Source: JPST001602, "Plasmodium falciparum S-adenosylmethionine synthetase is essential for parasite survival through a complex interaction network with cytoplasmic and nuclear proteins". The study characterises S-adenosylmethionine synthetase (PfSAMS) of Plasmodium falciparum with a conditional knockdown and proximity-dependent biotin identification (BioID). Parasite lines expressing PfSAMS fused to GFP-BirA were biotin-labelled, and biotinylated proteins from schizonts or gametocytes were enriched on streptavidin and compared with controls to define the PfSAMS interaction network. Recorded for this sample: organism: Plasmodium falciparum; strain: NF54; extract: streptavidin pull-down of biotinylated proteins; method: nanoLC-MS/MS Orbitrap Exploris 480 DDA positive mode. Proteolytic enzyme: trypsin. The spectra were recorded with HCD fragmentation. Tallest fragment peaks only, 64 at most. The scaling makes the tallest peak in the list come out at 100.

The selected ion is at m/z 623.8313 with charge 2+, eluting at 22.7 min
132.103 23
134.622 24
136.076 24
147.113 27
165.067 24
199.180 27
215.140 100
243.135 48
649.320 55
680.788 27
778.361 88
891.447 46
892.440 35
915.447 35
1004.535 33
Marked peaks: y1 (147.113), a2 (215.140), b2 (243.135), y6 (649.320), y7 (778.361), y8 (891.447), y9 (1004.535)
Shortlist:
#1 EILIEGTQSEK - 99%
Modifications: none | Elemental formula: C53H91N13O21 | Monoisotopic mass: 1245.6452 Da | Share of listed intensity explained: 64% | Cleavages seen: 5 of 10 | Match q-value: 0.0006 | Neutral mass: 1245.648 Da